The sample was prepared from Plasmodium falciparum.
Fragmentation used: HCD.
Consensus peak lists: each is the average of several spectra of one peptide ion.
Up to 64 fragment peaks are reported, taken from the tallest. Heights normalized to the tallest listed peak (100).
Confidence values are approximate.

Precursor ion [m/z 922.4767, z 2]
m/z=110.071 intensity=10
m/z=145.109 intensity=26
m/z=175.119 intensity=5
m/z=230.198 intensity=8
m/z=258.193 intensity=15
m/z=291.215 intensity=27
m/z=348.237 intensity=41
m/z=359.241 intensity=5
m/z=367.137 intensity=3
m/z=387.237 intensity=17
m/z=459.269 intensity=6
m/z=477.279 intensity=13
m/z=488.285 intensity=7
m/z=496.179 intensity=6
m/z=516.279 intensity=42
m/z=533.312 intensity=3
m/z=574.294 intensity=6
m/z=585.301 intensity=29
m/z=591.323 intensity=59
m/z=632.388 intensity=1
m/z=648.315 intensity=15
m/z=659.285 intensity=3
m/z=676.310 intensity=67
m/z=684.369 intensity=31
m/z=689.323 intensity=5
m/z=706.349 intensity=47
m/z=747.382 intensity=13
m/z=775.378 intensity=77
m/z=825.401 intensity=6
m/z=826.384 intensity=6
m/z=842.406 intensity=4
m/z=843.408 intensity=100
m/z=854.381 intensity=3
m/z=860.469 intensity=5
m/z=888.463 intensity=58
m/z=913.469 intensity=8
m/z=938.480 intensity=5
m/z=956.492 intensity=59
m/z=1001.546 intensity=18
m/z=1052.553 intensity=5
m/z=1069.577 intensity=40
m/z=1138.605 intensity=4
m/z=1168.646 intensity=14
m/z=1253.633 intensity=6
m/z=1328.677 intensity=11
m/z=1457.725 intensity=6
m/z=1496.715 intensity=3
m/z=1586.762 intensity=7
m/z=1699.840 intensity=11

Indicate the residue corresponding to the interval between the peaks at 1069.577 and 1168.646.
The difference is 99.069, which corresponds to valine (V), residue mass 99.068.

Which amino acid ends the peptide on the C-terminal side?
K, lysine.

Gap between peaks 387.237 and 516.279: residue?
Here the gap is 129.042, a match for glutamate (E) with its residue mass of 129.043.

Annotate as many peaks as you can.
291.215  y1 +K[iTRAQ4plex]
348.237  y2 +G
477.279  y3 +E
591.323  y4 +N
706.349  y5 +D
843.408  y6 +H
956.492  y7 +I
1069.577  y8 +I
1168.646  y9 +V
1328.677  y10 +C[Carbamidomethyl]
1457.725  y11 +E
1586.762  y12 +E
258.193  b1 +[iTRAQ4plex]-L
387.237  b2 +E
516.279  b3 +E
676.310  b4 +C[Carbamidomethyl]
775.378  b5 +V
888.463  b6 +I
1001.546  b7 +I
1138.605  b8 +H
1253.633  b9 +D
1496.715  b11 +NE
459.269  y3-H2O
574.294  y4-NH3
689.323  y5-NH3
825.401  y6-H2O
826.384  y6-NH3
938.480  y7-H2O
1052.553  y8-NH3
230.198  a1
359.241  a2
488.285  a3
648.315  a4
747.382  a5
860.469  a6
913.469  parent-H2O 2+
367.137  int. HDN
496.179  int. HDNE
110.071  Imm-H
145.109  intact tag

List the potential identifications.
[iTRAQ4plex]-LEEC[Carbamidomethyl]VIIHDNEGK[iTRAQ4plex] 99%

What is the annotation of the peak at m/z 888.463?
Identity of m/z 888.463: b6 - the first 6 residues (LEECVI), charge 1+.